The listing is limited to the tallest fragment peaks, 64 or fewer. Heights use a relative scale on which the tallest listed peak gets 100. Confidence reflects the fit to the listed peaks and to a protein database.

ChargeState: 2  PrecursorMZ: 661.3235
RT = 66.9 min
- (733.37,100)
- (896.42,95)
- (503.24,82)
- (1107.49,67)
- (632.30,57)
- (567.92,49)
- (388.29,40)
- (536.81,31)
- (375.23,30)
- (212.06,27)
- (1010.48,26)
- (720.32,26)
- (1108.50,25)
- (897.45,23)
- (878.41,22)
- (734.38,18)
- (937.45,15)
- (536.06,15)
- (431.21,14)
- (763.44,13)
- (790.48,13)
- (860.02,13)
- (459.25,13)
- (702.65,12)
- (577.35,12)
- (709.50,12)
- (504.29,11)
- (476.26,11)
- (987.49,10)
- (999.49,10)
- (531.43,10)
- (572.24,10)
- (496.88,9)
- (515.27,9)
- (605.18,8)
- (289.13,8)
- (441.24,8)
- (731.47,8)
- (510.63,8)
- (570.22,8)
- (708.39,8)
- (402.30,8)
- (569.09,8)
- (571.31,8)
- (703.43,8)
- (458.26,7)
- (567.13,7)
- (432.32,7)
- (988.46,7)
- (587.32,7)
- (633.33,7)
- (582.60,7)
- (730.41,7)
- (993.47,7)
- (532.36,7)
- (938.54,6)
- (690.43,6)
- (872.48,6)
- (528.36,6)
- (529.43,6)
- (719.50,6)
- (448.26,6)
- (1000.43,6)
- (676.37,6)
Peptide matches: {"TLPNYTEDNVR": 0.99}
Modifications: none; Chemical formula: C56H88N16O21; Theoretical neutral mass: 1320.6310 Da; Precursor error: +1.1 ppm; Cleavages seen: 7 of 10
Interpreted peaks:
y3: 388.29
y4: 503.24
y5: 632.30
y6: 733.37
y7: 896.42
y8: 1010.48
y9: 1107.49
b6: 690.43
y7-H2O: 878.41
y8-NH3: 993.47
y8-H2O++: 496.88
b5-NH3: 572.24
y4 M+1: 504.29
y5 M+1: 633.33
y6 M+1: 734.38
y7 M+1: 897.45
y9 M+1: 1108.50

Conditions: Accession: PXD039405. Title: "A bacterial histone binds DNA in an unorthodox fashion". The sample: organism: Bdellovibrio bacteriovorus; material: cells; extract: sucrose gradient top fraction (soluble cytosolic proteins); method: LTQ Orbitrap Velos, CID, 120 min stepped gradient. Digestion of the proteins employed trypsin. Fragmentation was done with CID. Low-resolution MS/MS; allow 0.5 m/z on fragment masses.